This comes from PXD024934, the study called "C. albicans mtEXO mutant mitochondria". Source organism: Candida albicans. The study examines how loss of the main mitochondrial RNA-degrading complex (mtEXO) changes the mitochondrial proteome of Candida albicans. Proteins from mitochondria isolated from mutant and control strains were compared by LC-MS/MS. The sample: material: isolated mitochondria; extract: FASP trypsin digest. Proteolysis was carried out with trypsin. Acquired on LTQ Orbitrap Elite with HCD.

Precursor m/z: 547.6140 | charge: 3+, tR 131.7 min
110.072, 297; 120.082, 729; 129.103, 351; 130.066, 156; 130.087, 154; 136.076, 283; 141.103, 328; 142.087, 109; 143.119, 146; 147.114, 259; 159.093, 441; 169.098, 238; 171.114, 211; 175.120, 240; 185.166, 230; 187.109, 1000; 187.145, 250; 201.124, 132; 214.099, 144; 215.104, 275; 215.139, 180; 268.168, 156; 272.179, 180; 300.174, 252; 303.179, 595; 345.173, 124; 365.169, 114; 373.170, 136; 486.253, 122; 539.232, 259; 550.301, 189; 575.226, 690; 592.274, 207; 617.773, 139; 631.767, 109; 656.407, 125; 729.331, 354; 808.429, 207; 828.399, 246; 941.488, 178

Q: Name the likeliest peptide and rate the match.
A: DVIWWLVHSSDQR
Match probability: 99%
Lower-ranked matches: -

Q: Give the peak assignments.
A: y1 (175.120), y2 (303.179), y5 (592.274), y6 (729.331), y6^2 (365.169), y7 (828.399), y8 (941.488), b2 (215.104), a2 (187.109), IWW internal (486.253), imm(H) (110.072), imm(W) (159.093)

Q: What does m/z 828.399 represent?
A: It is y7 at m/z 828.399: the last 7 residues (VHSSDQR), charge 1+.

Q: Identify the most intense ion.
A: You are looking at a2 at m/z 187.109, which corresponds to the first 2 residues (DV), charge 1+, minus CO.

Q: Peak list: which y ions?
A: y1, y2, y5, y6, y7 and y8.

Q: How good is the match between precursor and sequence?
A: m/z (calc) = 547.6108; error = +5.8 ppm.